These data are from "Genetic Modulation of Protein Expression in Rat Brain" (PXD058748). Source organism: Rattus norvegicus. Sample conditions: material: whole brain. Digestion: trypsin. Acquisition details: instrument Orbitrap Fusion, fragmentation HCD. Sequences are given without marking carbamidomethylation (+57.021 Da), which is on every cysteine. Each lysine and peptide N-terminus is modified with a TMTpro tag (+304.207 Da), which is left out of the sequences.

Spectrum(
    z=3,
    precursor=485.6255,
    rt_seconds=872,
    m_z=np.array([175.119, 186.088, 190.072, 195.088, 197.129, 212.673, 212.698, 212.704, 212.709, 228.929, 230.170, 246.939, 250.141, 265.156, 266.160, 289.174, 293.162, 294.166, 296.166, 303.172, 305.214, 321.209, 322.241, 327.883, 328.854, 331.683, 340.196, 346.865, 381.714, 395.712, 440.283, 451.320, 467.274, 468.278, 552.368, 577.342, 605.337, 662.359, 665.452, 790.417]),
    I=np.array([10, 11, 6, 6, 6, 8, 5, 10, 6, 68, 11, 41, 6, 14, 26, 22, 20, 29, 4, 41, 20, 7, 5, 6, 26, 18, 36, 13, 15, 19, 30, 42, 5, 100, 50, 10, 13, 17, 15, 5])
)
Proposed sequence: YHGQLTK
Confidence: almost certain
Error: +0.6 ppm | Explained intensity: 53% | Backbone bonds with an ion: 6 of 6 | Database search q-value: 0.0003 | Protein: Carnitine O-palmitoyltransferase 2, mitochondrial (Cpt2, P18886) | Residues: 538-544
Fragment assignments: b1 468.278; y2 552.368; y1 451.320; b2²⁺ 303.172; a1 440.283; b2-H2O²⁺ 294.166; intact tag 305.214; b4²⁺ 395.712; b3²⁺ 331.683; b3 662.359; y3 665.452; b2 605.337; int GQ 186.088; a2 577.342; int HG 195.088; b4 790.417